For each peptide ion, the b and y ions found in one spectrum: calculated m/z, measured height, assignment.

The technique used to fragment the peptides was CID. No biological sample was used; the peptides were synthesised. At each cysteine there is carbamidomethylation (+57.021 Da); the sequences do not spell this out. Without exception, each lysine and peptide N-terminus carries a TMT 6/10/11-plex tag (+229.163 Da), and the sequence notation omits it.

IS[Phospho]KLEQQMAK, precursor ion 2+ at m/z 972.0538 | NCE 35
BEGIN PEAKS
1) 343.254=110 "b1"
2) 376.276=370 "y1"
3) 447.313=170 "y2"
4) 510.253=40 "b2"
5) 555.322=30 "b5^2+"
6) 578.353=170 "y3"
7) 683.381=30 "b7^2+"
8) 706.412=160 "y4"
9) 717.431=300 "y8^2+"
10) 748.901=20 "b8^2+"
11) 784.420=999 "b9^2+"
12) 800.930=160 "y9^2+"
13) 834.471=480 "y5"
14) 867.510=50 "b3"
15) 963.513=170 "y6"
16) 980.595=30 "b4"
17) 1076.597=170 "y7"
18) 1109.637=230 "b5"
19) 1237.696=100 "b6"
20) 1365.754=50 "b7"
21) 1433.855=290 "y8"
22) 1496.795=70 "b8"
23) 1567.832=100 "b9"
24) 1600.853=30 "y9"
END PEAKS

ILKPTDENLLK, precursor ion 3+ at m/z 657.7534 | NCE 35
BEGIN PEAKS
1) 343.254=100 "b1"
2) 376.276=160 "y1"
3) 407.302=350 "b3^2+"
4) 456.338=80 "b2"
5) 489.360=210 "y2"
6) 506.352=50 "b5^2+"
7) 563.865=999 "b6^2+"
8) 579.832=10 "y8^2+"
9) 602.444=80 "y3"
10) 628.387=160 "b7^2+"
11) 685.408=190 "b8^2+"
12) 716.487=130 "y4"
13) 741.950=310 "b9^2+"
14) 758.461=110 "y9^2+"
15) 798.492=170 "b10^2+"
16) 813.596=50 "b3"
17) 815.003=250 "y10^2+"
18) 845.529=420 "y5"
19) 960.556=20 "y6"
20) 1126.724=10 "b6"
21) 1158.657=170 "y8"
END PEAKS

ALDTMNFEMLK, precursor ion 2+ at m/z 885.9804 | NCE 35
BEGIN PEAKS
1) 301.207=170 "b1"
2) 376.276=300 "y1"
3) 414.291=170 "b2"
4) 489.360=180 "y2"
5) 529.318=999 "b3"
6) 620.400=350 "y3"
7) 621.825=70 "y8^2+"
8) 630.366=180 "b4"
9) 749.443=200 "y4"
10) 761.406=150 "b5"
11) 875.449=130 "b6"
12) 896.511=140 "y5"
13) 1010.554=260 "y6"
14) 1022.518=160 "b7"
15) 1141.595=170 "y7"
16) 1151.560=330 "b8"
17) 1242.642=869 "y8"
18) 1282.601=210 "b9"
19) 1357.669=210 "y9"
20) 1395.685=190 "b10"
21) 1470.753=140 "y10"
END PEAKS

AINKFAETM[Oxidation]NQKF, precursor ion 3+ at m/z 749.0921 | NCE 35
BEGIN PEAKS
1) 301.207=86 "b1"
2) 414.291=69 "b2"
3) 443.300=138 "b4^2+"
4) 507.268=17 "y6^2+"
5) 516.834=293 "b5^2+"
6) 523.344=172 "y2"
7) 528.334=34 "b3"
8) 552.352=448 "b6^2+"
9) 571.789=34 "y7^2+"
10) 616.874=879 "b7^2+"
11) 651.403=138 "y3"
12) 667.398=396 "b8^2+"
13) 740.915=86 "b9^2+"
14) 765.446=293 "y4"
15) 797.937=52 "b10^2+"
16) 859.471=34 "y10^2+"
17) 861.966=69 "b11^2+"
18) 885.592=69 "b4"
19) 912.481=69 "y5"
20) 916.492=138 "y11^2+"
21) 973.034=138 "y12^2+"
22) 1013.529=999 "y6"
23) 1032.661=34 "b5"
24) 1103.698=34 "b6"
25) 1142.571=52 "y7"
26) 1213.608=52 "y8"
27) 1232.740=52 "b7"
END PEAKS